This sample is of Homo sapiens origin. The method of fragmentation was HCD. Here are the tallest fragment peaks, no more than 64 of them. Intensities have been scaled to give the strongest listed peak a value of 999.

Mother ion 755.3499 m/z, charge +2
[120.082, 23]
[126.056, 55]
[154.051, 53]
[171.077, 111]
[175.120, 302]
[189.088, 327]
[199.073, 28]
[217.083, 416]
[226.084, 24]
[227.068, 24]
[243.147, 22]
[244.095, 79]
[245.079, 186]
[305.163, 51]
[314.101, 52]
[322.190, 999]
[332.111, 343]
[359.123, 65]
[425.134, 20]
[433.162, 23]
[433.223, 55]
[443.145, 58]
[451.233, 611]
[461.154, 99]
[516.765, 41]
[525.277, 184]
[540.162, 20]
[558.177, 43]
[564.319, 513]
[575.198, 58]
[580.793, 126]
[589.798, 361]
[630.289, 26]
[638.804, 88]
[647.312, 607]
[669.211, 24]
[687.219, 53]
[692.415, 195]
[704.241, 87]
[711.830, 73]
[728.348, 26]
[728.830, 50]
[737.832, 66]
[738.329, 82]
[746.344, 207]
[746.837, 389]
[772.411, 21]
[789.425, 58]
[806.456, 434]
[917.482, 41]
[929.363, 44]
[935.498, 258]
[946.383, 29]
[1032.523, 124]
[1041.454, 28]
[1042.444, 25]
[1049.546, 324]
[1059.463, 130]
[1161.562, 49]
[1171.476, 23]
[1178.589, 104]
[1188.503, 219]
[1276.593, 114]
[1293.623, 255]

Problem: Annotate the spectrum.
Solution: 175.120 y1+, 322.190 y2+, 451.233 y3+, 564.319 y4+, 692.415 y5+, 806.456 y6+, 935.498 y7+, 1049.546 y8+, 525.277 y8++, 1178.589 y9+, 589.798 y9++, 1293.623 y10+, 647.312 y10++, 711.830 y11++, 217.083 b2+, 332.111 b3+, 461.154 b4+, 575.198 b5+, 704.241 b6+, 946.383 b8+, 1059.463 b9+, 1188.503 b10+, 305.163 y2-NH3+, 433.223 y3-H2O+, 789.425 y6-NH3+, 1032.523 y8-NH3+, 516.765 y8-NH3++, 1161.562 y9-NH3+, 580.793 y9-H2O++, 1276.593 y10-NH3+, 638.804 y10-NH3++, 199.073 b2-H2O+, 314.101 b3-H2O+, 443.145 b4-H2O+, 558.177 b5-NH3+, 687.219 b6-NH3+, 929.363 b8-NH3+, 1041.454 b9-H2O+, 1042.444 b9-NH3+, 1171.476 b10-NH3+, 189.088 a2+, 433.162 a4+, 746.344 prec-H2O++, 746.837 prec-NH3++, 226.084 int EN-H2O, 227.068 int ED-H2O, 243.147 int NK, 244.095 int EN, 245.079 int ED, 359.123 int DEN, 120.082 imm(F)

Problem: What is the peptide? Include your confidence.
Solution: SEDENENKIEFR (high)